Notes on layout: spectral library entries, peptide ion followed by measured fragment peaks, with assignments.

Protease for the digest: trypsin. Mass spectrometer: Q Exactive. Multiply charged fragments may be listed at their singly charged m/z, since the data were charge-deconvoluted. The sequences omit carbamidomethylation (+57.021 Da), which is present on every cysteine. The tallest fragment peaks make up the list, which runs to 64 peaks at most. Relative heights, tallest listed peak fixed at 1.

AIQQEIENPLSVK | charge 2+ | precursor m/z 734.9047
1) 101.071(0.792) immonium Q
2) 102.055(0.171) immonium E
3) 120.081(0.557)
4) 129.066(0.191)
5) 129.102(0.239) y1-H2O
6) 130.050(0.529)
7) 130.086(0.207) y1-NH3
8) 136.075(0.943)
9) 146.092(0.155)
10) 147.076(0.626)
11) 147.113(0.425) y1
12) 157.133(1.000) a2
13) 159.091(0.102)
14) 159.113(0.083)
15) 175.119(0.328)
16) 185.128(0.409) b2
17) 195.076(0.105)
18) 197.127(0.096)
19) 199.180(0.318)
20) 201.086(0.131)
21) 202.084(0.117)
22) 212.103(0.111)
23) 218.113(0.246)
24) 227.174(0.085)
25) 230.113(0.073)
26) 235.106(0.090)
27) 239.112(0.170)
28) 240.097(0.503)
29) 242.149(0.085)
30) 243.134(0.075)
31) 244.092(0.122)
32) 246.180(0.126) y2
33) 257.124(0.198)
34) 258.107(0.127)
35) 265.118(0.320)
36) 290.145(0.141)
37) 293.111(0.258)
38) 306.126(0.134)
39) 313.186(0.270) b3
40) 315.201(0.325) y3-H2O
41) 316.164(0.158)
42) 329.144(0.116)
43) 333.211(0.344) y3
44) 334.175(0.133)
45) 368.154(0.084)
46) 369.139(0.348)
47) 376.148(0.126)
48) 419.191(0.098)
49) 454.231(0.096) int. IENP
50) 533.228(0.214)
51) 543.347(0.626) y5
52) 625.318(0.087)
53) 657.390(0.343) y6
54) 696.287(0.472)
55) 724.323(0.114)
56) 768.418(0.074) y7-H2O
57) 786.433(0.335) y7
58) 843.357(0.522)
59) 899.510(0.340) y8
60) 1028.558(0.213) y9
61) 1029.412(0.273)
62) 1030.438(0.155)
63) 1156.600(0.203)
64) 1266.660(0.542) y11-H2O
Estimated probability: 99%

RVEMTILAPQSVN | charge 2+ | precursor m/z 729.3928
1) 101.071(0.029) immonium Q
2) 114.751(0.016)
3) 115.086(0.089)
4) 120.080(0.023)
5) 133.060(0.195) y1
6) 136.075(0.022)
7) 141.102(0.020)
8) 142.673(0.013)
9) 159.112(0.056) int. SV-CO
10) 187.107(0.061) int. SV
11) 187.143(0.019)
12) 198.123(0.044) int. PQ-CO
13) 208.108(0.012)
14) 211.155(0.020)
15) 215.103(0.028) y2-NH3
16) 226.117(0.406) int. PQ
17) 232.128(0.029) y2
18) 283.139(0.018)
19) 285.155(0.030)
20) 295.139(0.519) int. PQS-H2O
21) 303.248(0.012)
22) 313.149(0.210) int. PQS
23) 316.015(0.011)
24) 350.149(0.011)
25) 356.690(0.012) b6-H2O++
26) 366.173(0.032)
27) 366.215(0.026)
28) 383.304(0.023)
29) 384.223(0.013)
30) 385.221(0.019) b3
31) 394.206(0.148)
32) 412.216(0.044) int. PQSV
33) 422.242(0.012) b7++
34) 422.745(0.030)
35) 457.753(0.013) b8++
36) 465.245(0.016)
37) 483.256(0.012)
38) 527.244(0.059) y5-NH3
39) 544.269(0.204) y5
40) 592.036(0.018)
41) 603.296(0.015)
42) 615.301(0.023) y6
43) 617.303(0.042) b5
44) 702.387(0.053)
45) 812.826(0.014)
46) 815.473(0.109) a7
47) 843.470(0.372) b7
48) 870.507(0.016)
49) 886.513(0.321) a8
50) 914.507(1.000) b8
51) 1111.602(0.054)
52) 1139.605(0.035)
53) 1208.625(0.035)
54) 1209.606(0.014)
Estimated probability: 99%

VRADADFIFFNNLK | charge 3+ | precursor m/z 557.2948
1) 102.055(0.016)
2) 103.054(0.053)
3) 104.053(0.026)
4) 110.071(0.061)
5) 120.080(1.000) b2-NH3++
6) 129.102(0.141) y1-H2O
7) 130.065(0.021)
8) 130.086(0.057) y1-NH3
9) 136.075(0.100)
10) 141.102(0.028)
11) 143.117(0.030)
12) 147.112(0.104) y1
13) 157.133(0.020)
14) 159.091(0.085)
15) 159.112(0.031)
16) 166.085(0.044)
17) 169.097(0.020)
18) 171.112(0.025)
19) 173.128(0.038)
20) 175.118(0.020)
21) 183.111(0.022)
22) 183.149(0.021)
23) 185.128(0.017)
24) 187.107(0.023)
25) 187.144(0.019)
26) 199.180(0.024)
27) 201.122(0.047)
28) 215.138(0.020)
29) 217.133(0.018)
30) 227.175(0.015)
31) 229.094(0.050) int. NN
32) 233.163(0.044)
33) 234.123(0.023) int. FN-CO
34) 239.149(0.027) b2-NH3
35) 244.164(0.093)
36) 246.091(0.022)
37) 260.195(0.036) y2
38) 262.118(0.064) int. FN
39) 267.150(0.055) int. FF-CO
40) 270.107(0.020)
41) 295.144(0.027) int. FF
42) 342.175(0.027) int. NNL
43) 357.210(0.031) y3-NH3
44) 374.238(0.037) y3
45) 376.160(0.059) int. FNN
46) 407.171(0.017)
47) 442.239(0.086) b4
48) 471.254(0.038) y4-NH3
49) 488.212(0.015)
50) 488.280(0.069) y4
51) 513.270(0.015) b5
52) 523.225(0.015) int. FFNN
53) 628.302(0.675) b6
54) 635.349(0.192) y5
55) 686.354(0.016)
56) 729.358(0.035)
57) 747.372(0.078) a7
58) 764.409(0.018)
59) 765.381(0.019)
60) 775.370(0.437) b7
61) 782.415(0.213) y6
62) 860.452(0.054) a8
63) 888.449(0.081) b8
64) 895.498(0.015) y7
Estimated probability: 99%

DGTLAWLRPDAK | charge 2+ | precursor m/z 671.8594
1) 101.071(0.047)
2) 110.071(0.116)
3) 120.080(0.167)
4) 129.102(0.344) y1-H2O
5) 130.065(0.040)
6) 130.086(0.166) y1-NH3
7) 136.075(0.143)
8) 147.112(0.270) y1
9) 157.133(0.059) int. LA-CO
10) 159.077(0.040) int. GT
11) 159.091(0.130) immonium W
12) 169.133(0.069)
13) 173.055(0.094) b2
14) 173.092(0.046)
15) 175.119(0.053)
16) 185.128(0.052) int. LA
17) 187.086(0.041)
18) 187.143(0.200) int. TL-CO
19) 197.127(0.059) int. TL-H2O
20) 199.180(0.051)
21) 200.138(0.105) y2-H2O
22) 201.122(0.057) y2-NH3
23) 210.086(0.105)
24) 215.138(0.133) int. TL
25) 218.149(0.666) y2
26) 228.097(0.327)
27) 229.080(0.041)
28) 238.081(0.058)
29) 246.107(0.180) a3
30) 253.166(0.056)
31) 254.148(0.093)
32) 256.091(0.610) b3-H2O
33) 258.123(0.049) int. AW
34) 274.102(0.832) b3
35) 284.122(0.040) int. PDA
36) 300.118(0.066)
37) 323.172(0.043)
38) 327.129(0.072)
39) 341.180(0.139)
40) 345.139(0.046)
41) 369.176(0.240) b4-H2O
42) 387.185(0.105) b4
43) 412.216(0.163) y4-H2O
44) 430.227(0.210) y4
45) 440.208(0.131) b5-H2O
46) 458.225(0.081) b5
47) 571.314(0.045)
48) 586.328(0.239) y5
49) 668.345(0.121)
50) 699.409(0.484) y6
51) 739.382(0.192)
52) 757.390(0.162) b7
53) 828.427(0.134)
54) 852.457(0.073)
55) 867.472(0.043) y7-H2O
56) 885.489(0.919) y7
57) 913.484(0.077) b8
58) 956.525(1.000) y8
59) 1010.534(0.048) b9
60) 1069.610(0.310) y9
61) 1125.565(0.210) b10
62) 1126.549(0.092)
63) 1227.673(0.098) y11
64) 1342.703(0.344) prec
Estimated probability: 99%

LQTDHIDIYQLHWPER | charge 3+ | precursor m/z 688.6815
1) 101.071(0.147) immonium Q
2) 110.072(0.900) immonium H
3) 120.081(0.279)
4) 129.102(0.149)
5) 131.118(0.405)
6) 136.076(0.636) immonium Y
7) 147.113(0.093)
8) 155.081(0.179)
9) 158.092(0.096) y1-NH3
10) 159.091(0.107) immonium W
11) 173.128(0.062)
12) 175.119(0.771) y1
13) 183.149(0.048)
14) 186.124(0.076)
15) 190.097(0.055)
16) 197.128(0.065)
17) 199.180(0.057)
18) 201.123(0.074) int. ID-CO
19) 208.096(0.059)
20) 223.155(0.119) int. HI-CO
21) 225.123(0.142) b2-NH3
22) 227.102(0.047) int. PE
23) 227.175(0.081)
24) 229.118(0.053) int. ID
25) 242.150(0.257) b2
26) 251.149(0.151) int. HI
27) 253.092(0.129) int. DH
28) 268.165(0.280)
29) 292.129(0.071) int. YQ
30) 296.150(0.067) int. HW-CO
31) 305.160(0.187)
32) 324.144(0.153) int. HW
33) 353.255(0.080)
34) 354.139(0.286) int. TDH
35) 357.251(0.072)
36) 360.151(0.086)
37) 366.178(0.078) int. DHI
38) 368.105(0.095)
39) 381.248(0.119)
40) 384.186(0.082) y3-NH3
41) 401.214(0.799) y3
42) 421.256(0.454)
43) 468.222(0.065)
44) 582.244(0.113)
45) 587.292(0.844) y4
46) 595.280(0.064) b5
47) 621.317(0.055) y9++
48) 671.401(0.058)
49) 695.331(0.062)
50) 708.359(0.052) b6
51) 724.351(1.000) y5
52) 823.391(0.194) b7
53) 837.433(0.292) y6
54) 936.483(0.111) b8
55) 937.468(0.067)
56) 965.489(0.145) y7
57) 1099.531(0.132) b9
58) 1128.553(0.173) y8
59) 1356.692(0.072)
60) 1357.639(0.061)
61) 1358.660(0.049)
62) 1606.803(0.257) y12
63) 1822.868(0.231) y14
64) 1933.930(0.259) y15-NH3
Estimated probability: 99%

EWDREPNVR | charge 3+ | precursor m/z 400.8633
1) 102.055(0.303) a1
2) 112.087(0.264) immonium R-NH3
3) 115.087(0.126)
4) 116.070(0.082)
5) 125.070(0.084)
6) 129.102(0.118)
7) 130.064(0.696)
8) 132.080(0.358)
9) 139.049(0.084)
10) 153.065(0.106)
11) 157.133(1.000)
12) 158.092(0.185) y1-NH3
13) 159.092(0.185) immonium W
14) 169.133(0.098)
15) 170.060(0.187)
16) 173.128(0.769)
17) 175.118(0.913) y1
18) 185.127(0.403)
19) 187.086(0.188)
20) 187.142(0.215)
21) 199.107(0.075)
22) 199.180(0.143)
23) 201.123(0.194)
24) 204.133(0.235)
25) 212.103(0.173)
26) 215.138(0.113)
27) 225.099(0.225)
28) 227.102(0.095)
29) 243.144(0.111) y4++
30) 255.108(0.177)
31) 257.163(0.106) y2-NH3
32) 270.123(0.935)
33) 274.185(0.462) y2
34) 280.107(0.186)
35) 285.127(0.083) b4-H2O++
36) 286.150(0.107)
37) 298.116(0.220) b2-H2O
38) 367.705(0.087)
39) 368.202(0.090)
40) 371.241(0.208)
41) 388.227(0.230) y3
42) 399.196(0.100)
43) 430.228(0.885)
44) 434.221(0.370) y7-H2O++
45) 473.244(0.138)
46) 485.281(0.617) y4
47) 502.296(0.085)
48) 569.240(0.447) b4-H2O
49) 574.324(0.080)
50) 586.324(0.335)
51) 596.312(0.235) y5-H2O
52) 599.346(0.465)
53) 615.348(0.139)
54) 617.320(0.575)
55) 670.287(0.188)
56) 686.386(0.109)
57) 687.376(0.163)
58) 698.284(0.088) b5-H2O
59) 752.409(0.395) y6-H2O
60) 770.423(0.498) y6
61) 850.411(0.178)
62) 868.434(0.478)
63) 885.448(0.728) y7
64) 1071.524(0.187) y8
Estimated probability: 99%